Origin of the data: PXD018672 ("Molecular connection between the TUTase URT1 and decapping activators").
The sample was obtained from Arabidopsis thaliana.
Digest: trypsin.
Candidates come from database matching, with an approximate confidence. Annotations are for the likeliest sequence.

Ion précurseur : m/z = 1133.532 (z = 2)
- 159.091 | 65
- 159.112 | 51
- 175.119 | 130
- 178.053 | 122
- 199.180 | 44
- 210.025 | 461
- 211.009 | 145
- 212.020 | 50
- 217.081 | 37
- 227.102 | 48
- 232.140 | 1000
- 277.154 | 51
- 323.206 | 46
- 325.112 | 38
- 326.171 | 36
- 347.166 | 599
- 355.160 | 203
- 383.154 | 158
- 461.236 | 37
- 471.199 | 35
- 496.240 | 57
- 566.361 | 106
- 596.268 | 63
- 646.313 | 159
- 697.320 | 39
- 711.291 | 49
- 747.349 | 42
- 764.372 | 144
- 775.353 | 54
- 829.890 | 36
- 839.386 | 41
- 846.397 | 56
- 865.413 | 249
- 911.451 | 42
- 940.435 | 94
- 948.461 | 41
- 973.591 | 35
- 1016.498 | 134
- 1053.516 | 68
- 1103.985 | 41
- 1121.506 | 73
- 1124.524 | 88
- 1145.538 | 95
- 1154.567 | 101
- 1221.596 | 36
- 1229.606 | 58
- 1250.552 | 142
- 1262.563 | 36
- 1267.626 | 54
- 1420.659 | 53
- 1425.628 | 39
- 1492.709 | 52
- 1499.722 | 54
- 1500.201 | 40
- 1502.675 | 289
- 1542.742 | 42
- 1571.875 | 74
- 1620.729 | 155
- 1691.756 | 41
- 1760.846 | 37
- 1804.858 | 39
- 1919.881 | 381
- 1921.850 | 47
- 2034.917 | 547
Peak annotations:
y1 +R: 175.119
y2 +G: 232.140
y3 +D: 347.166
y6 +AID: 646.313
y7 +E: 775.353
y8 +A: 846.397
y10 +GL: 1016.498
y11 +E: 1145.538
y14 +PME: 1502.675
y15 2+ +R: 829.890
y16 2+ +A: 865.413
b2 +LY: 277.154
b6: 764.372
b9 +PME: 1121.506
b10 +E: 1250.552
b12 +GL: 1420.659
b14 +AE: 1620.729
b15 +A: 1691.756
b16 +I: 1804.858
b17 +D: 1919.881
b18 +D: 2034.917
b6-NH3: 747.349
prec-H2O 2+: 1124.524
Best hit: LYMEARPMEEGLAEAIDDGR
Conf.: 99%
PTMs: none; Formula: C95H152N26O34S2; Calculated mass: 2265.0406 Da; Matched intensity: 61%; Neutral mass: 2265.049 Da; Residues the ladder does not order: L1-Y2, M3-E4, P7-E9, G11-L12